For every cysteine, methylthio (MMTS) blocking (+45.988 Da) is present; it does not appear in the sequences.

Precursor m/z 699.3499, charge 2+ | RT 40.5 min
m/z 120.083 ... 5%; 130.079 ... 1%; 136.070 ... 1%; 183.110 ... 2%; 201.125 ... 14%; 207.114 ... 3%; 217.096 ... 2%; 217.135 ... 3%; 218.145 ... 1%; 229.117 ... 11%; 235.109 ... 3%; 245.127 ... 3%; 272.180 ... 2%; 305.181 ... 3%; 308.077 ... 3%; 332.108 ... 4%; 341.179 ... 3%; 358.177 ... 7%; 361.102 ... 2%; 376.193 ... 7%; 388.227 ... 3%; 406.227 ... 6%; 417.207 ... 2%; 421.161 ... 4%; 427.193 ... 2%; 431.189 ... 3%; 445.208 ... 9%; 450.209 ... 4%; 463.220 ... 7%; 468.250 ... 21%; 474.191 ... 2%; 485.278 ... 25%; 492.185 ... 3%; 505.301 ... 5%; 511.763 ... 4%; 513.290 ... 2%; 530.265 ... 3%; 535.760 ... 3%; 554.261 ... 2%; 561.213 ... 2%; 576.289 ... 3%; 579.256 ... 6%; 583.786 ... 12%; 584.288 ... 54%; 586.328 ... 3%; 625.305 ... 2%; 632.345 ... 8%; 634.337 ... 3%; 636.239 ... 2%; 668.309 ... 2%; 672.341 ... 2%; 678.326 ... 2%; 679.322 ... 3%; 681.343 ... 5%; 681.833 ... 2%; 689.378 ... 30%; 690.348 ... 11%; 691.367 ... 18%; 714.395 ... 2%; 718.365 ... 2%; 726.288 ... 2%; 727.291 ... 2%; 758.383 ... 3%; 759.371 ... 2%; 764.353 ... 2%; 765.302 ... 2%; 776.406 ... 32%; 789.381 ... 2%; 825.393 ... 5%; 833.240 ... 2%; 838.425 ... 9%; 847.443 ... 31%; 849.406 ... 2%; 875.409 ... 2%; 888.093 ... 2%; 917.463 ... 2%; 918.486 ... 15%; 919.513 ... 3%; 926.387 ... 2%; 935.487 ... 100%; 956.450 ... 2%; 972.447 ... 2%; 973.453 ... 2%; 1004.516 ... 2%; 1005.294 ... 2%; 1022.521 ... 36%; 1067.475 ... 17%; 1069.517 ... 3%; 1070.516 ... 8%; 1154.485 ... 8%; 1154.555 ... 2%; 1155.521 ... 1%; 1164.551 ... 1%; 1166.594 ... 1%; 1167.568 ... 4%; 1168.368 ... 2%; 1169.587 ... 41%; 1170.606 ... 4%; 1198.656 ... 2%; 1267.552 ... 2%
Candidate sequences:
#1 EVFSPFGEVTSAK (99%)
Mass error: -1.6 ppm | Share of listed intensity explained: 51% | Backbone bonds with an ion: 10 of 12 | Protein's organism: Trypanosoma brucei | Observed mass: 1396.685 Da | Order not shown by the fragments: E1-V2, A12-K13
Fragment annotation:
218.145: y2
305.181: y3
406.227: y4
505.301: y5
634.337: y6
691.367: y7
838.425: y8
935.487: y9
468.250: y9^2+
1022.521: y10
511.763: y10^2+
1169.587: y11
229.117: b2
376.193: b3
463.220: b4
764.353: b7
388.227: y4-H2O
917.463: y9-H2O
918.486: y9-NH3
1004.516: y10-H2O
576.289: y11-H2O^2+
358.177: b3-H2O
445.208: b4-H2O
875.409: b8-H2O
201.125: a2
690.348: parent-H2O^2+
207.114: internal FS-CO
217.096: internal FS-H2O
217.135: internal PF-CO
235.109: internal FS
245.127: internal PF
431.189: internal PFGE
530.265: internal PFGEV
120.083: imm. F
1170.606: y11 isotope

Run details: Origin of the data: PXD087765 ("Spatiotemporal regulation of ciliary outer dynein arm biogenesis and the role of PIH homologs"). The origin of the sample is Trypanosoma brucei. Conditions of this sample: genotype: PIH1D1 RNAi knockdown. Digestion was done with trypsin. These spectra were measured on TripleTOF 5600.